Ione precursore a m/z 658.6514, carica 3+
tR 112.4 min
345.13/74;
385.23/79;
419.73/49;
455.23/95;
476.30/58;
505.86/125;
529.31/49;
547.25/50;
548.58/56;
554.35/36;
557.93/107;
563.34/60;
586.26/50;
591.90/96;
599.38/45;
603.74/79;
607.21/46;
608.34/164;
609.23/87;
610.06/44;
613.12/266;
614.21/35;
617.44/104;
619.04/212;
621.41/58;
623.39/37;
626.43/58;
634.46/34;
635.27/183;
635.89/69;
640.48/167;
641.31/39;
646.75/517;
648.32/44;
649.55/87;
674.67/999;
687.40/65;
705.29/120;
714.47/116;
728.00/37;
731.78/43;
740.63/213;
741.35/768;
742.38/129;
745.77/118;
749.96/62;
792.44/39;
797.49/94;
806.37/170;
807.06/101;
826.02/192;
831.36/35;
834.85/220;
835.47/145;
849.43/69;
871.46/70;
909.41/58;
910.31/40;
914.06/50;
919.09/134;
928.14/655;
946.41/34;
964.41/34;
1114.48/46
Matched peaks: 741.35 [b4], 928.14 [b16 2+], 834.85 [b15 2+], 826.02 [b15-H2O 2+], 635.27 [b10 2+], 806.37 [b14 2+], 919.09 [b16-H2O 2+], 742.38 [b4 13C], 505.86 [b7 2+], 705.29 [y7], 714.47 [b12 2+], 591.90 [b9 2+], 797.49 [b14-H2O 2+], 345.13 [y3-H2O], 849.43 [y9], 749.96 [b13 2+], 563.34 [b8 2+], 476.30 [y4], 909.41 [b6], 547.25 [y5], 529.31 [y5-H2O], 648.32 [y6], 910.31 [b6 13C], 792.44 [y8], 964.41 [y10]
Top candidate: [TMTpro]-YDSAPATDGSGTALGWT
Assignment confidence: highly likely
Mods: a TMTpro tag on the N-terminus
Monoisotopic mass: 1972.9339 Da
Precursor error: -0.8 ppm
Share of listed intensity explained: 44%
Cleavages seen: 12 of 16
Precursor neutral mass: 1972.932 Da
Termini: one end was not made by the enzyme
Residues whose order the peaks leave open: Y1-A4, P5-A6

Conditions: The sample under study is from Homo sapiens. Sample details: strain: HEK293; material: streptavidin pulldown of cell lysate; extract: biotinylated proteins (BASU proximity labelling, streptavidin enrichment); mixed conditions: ZIKV sfRNA-BoxB or control RNA motif, Zika virus or mock infection. The protein sample was treated with trypsin for digestion. Mass spectrometer Q Exactive HF, fragmentation CID. Fragments were measured at unit resolution, so match them within 0.5 m/z.